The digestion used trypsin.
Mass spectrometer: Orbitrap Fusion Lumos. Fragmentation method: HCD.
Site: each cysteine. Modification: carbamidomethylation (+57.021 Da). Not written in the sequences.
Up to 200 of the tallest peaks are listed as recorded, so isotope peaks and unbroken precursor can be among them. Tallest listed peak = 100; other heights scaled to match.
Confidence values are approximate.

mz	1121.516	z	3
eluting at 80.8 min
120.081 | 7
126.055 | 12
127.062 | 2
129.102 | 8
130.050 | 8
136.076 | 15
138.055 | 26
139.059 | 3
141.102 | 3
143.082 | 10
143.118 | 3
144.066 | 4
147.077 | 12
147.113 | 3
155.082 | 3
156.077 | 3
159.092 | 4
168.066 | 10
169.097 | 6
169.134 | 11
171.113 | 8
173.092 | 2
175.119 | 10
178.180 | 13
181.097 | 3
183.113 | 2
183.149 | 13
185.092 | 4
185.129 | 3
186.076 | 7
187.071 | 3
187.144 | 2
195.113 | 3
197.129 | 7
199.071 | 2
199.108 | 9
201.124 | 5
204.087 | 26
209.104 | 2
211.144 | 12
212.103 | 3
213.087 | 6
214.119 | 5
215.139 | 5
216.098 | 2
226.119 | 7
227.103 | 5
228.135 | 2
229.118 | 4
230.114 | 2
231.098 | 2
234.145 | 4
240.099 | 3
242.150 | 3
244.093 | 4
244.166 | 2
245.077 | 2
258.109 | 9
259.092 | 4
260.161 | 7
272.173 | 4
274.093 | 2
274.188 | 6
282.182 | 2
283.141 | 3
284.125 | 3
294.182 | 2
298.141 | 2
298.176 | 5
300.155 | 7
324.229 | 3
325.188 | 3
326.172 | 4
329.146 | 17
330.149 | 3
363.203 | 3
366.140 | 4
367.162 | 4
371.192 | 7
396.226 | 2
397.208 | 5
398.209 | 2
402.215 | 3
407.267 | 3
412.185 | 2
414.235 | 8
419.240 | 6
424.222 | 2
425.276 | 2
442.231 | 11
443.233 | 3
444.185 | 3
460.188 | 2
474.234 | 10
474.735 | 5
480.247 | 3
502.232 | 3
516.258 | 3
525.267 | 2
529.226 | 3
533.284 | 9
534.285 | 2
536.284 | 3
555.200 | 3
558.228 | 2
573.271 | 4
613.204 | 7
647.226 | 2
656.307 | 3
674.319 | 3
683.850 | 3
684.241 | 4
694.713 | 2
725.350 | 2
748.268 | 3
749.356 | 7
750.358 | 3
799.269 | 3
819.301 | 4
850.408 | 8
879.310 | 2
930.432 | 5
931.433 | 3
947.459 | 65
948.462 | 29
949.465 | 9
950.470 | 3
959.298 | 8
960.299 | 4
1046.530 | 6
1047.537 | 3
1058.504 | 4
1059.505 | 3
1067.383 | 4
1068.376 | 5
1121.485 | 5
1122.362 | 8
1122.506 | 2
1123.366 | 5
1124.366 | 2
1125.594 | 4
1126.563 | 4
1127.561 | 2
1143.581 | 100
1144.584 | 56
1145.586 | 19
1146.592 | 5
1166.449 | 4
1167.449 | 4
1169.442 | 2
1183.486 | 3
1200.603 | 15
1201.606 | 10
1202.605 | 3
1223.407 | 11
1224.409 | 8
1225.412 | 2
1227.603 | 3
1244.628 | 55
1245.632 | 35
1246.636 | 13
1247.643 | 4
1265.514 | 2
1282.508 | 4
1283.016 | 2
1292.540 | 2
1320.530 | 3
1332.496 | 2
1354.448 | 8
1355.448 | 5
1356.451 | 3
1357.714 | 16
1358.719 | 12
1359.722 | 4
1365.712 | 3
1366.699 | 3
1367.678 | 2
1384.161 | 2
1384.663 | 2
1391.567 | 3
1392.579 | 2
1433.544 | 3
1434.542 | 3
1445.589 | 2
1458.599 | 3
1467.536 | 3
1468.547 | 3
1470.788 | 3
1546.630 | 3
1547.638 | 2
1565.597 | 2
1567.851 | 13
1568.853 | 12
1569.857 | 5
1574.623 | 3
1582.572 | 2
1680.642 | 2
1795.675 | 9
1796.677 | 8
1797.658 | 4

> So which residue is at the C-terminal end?
It is arginine (R).

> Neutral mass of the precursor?
Applying (m/z − 1.00728) × 3 yields 3361.526 Da.

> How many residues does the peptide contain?
Peptide length = 30 residues.

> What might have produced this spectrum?
AAADLMTYCDAHACEDPLITPVPTSENPFR
Conf.: firm, 99%

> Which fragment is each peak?
175.119: y1
419.240: y3
533.284: y4
749.356: y6
850.408: y7
947.459: y8
474.234: y8^2+
1046.530: y9
1143.581: y10
1244.628: y11
1357.714: y12
1470.788: y13
1567.851: y14
143.082: b2
214.119: b3
329.146: b4
442.231: b5
573.271: b6
674.319: b7
1183.486: b11
1320.530: b12
1391.567: b13
1680.642: b15
1795.675: b16
402.215: y3-NH3
516.258: y4-NH3
930.432: y8-NH3
1126.563: y10-NH3
1227.603: y11-NH3
424.222: b5-H2O
656.307: b7-H2O
414.235: a5
1292.540: a12
169.134: internal-PV-CO
171.113: internal-TP-CO
181.097: internal-TP-H2O
183.149: internal-PL-CO
185.092: internal-DP-CO
187.071: internal-AD
187.144: internal-IT-CO
197.129: internal-PV
199.108: internal-TP
201.124: internal-DL-CO
209.104: internal-AH
211.144: internal-PL
212.103: internal-NP
213.087: internal-DP
215.139: internal-IT
216.098: internal-EN-CO
229.118: internal-DL
244.093: internal-EN
245.077: internal-ED
258.109: internal-AAD
294.182: internal-PVP
298.176: internal-TPV
300.155: internal-ADL
324.229: internal-PLI
326.172: internal-DPL
371.192: internal-AADL
425.276: internal-PLIT
529.226: internal-PTSEN
120.081: immonium F
136.076: immonium Y
330.149: b4 M+1
443.233: b5 M+1
474.735: y8^2+ M+1
534.285: y4 M+1
750.358: y6 M+1
931.433: y8-NH3 M+1
948.462: y8 M+1
949.465: y8 M+2
950.470: y8 M+3
1047.537: y9 M+1
1127.561: y10-NH3 M+1
1144.584: y10 M+1
1145.586: y10 M+2
1146.592: y10 M+3
1245.632: y11 M+1
1246.636: y11 M+2
1247.643: y11 M+3
1358.719: y12 M+1
1359.722: y12 M+2
1392.579: b13 M+1
1568.853: y14 M+1
1569.857: y14 M+2
1796.677: b16 M+1